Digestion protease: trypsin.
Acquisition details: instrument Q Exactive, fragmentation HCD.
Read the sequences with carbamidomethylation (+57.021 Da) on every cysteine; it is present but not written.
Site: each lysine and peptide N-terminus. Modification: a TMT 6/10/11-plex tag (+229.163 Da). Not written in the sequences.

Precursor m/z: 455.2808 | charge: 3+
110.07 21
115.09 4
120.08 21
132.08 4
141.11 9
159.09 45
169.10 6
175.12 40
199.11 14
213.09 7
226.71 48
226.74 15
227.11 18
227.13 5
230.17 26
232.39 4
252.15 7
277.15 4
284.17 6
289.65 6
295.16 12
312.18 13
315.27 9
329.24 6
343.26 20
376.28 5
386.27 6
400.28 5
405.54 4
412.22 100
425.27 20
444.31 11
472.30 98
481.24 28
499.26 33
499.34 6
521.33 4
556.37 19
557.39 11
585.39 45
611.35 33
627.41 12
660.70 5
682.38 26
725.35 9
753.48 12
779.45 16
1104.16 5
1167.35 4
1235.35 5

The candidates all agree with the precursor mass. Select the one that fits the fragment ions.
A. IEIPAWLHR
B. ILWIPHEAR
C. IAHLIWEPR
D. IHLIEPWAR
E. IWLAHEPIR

Chosen: A (IEIPAWLHR).

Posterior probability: 99%
Labelled peaks: 110.07: H immonium | 141.11: internal PA-CO | 159.09: W immonium | 169.10: internal PA | 175.12: y1 | 230.17: cleaved tag | 295.16: y2-NH3 | 312.18: y2 | 315.27: a1 | 343.26: b1 | 425.27: y3 | 444.31: a2 | 472.30: b2 | 557.39: a3 | 585.39: b3 | 611.35: y4 | 682.38: y5 | 753.48: b5 | 779.45: y6